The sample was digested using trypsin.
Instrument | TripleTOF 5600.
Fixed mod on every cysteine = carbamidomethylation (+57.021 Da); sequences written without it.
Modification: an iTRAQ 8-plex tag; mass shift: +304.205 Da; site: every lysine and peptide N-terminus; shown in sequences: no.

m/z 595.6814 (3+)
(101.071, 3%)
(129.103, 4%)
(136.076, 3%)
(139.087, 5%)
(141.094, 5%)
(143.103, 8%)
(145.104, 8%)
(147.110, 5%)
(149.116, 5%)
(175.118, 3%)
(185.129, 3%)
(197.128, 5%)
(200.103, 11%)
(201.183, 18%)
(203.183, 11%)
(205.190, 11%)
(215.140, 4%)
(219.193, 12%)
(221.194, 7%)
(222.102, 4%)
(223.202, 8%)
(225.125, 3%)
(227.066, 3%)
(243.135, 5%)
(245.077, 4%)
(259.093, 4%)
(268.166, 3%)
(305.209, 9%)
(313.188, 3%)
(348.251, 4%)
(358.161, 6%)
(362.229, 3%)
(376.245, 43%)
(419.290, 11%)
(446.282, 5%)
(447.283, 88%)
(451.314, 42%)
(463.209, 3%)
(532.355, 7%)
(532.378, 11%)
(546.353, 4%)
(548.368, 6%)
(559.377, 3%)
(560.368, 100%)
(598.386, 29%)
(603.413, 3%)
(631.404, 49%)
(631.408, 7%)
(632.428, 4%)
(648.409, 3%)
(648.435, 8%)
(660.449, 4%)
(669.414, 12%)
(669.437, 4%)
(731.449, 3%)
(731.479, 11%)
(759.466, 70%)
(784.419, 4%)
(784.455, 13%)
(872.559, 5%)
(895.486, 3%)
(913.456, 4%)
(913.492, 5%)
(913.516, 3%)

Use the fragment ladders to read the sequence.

The 3+ precursor at m/z 595.6814 corresponds to a neutral mass of 1784.022 Da.

From a start of water plus a proton (19.018), the y ions read from the C-terminal end:
y1 451.314: +432.296 = K(+304.21)
y2 598.386: +147.072 = F
y3 669.414: +71.028 = A
y4 784.455: +115.041 = D
y5 913.492: +129.037 = E
Between the last y ion and the whole peptide (MH+): 871.54 = residues left unassigned

Reading from the N-terminal end, the b series starts at a proton (1.007):
b1 376.245: +375.238 = A with the terminal +304.21
b2 447.283: +71.038 = A
b3 560.368: +113.085 = L/I
b4 631.408: +71.040 = A
b5 759.466: +128.058 = Q
b6 872.559: +113.093 = L/I

Sequence matched: AALAQLEDAFK (theoretical mass 1784.029 Da). These steps cannot tell L from I.

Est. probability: 0.99
Assigned peaks: y1 at 451.314, y2 at 598.386, y3 at 669.414, y4 at 784.455, y5 at 913.492, b1 at 376.245, b2 at 447.283, b3 at 560.368, b4 at 631.408, b5 at 759.466, b6 at 872.559, y5-H2O at 895.486, a1 at 348.251, a2 at 419.290, a3 at 532.378, a4 at 603.413, int(AL) at 185.129, int(AQ) at 200.103, int(LE-CO) at 215.140, int(LE-H2O) at 225.125, int(ED-H2O) at 227.066, int(LE) at 243.135, int(ED) at 245.077, int(LAQ) at 313.188, int(LED) at 358.161, imm(Q) at 101.071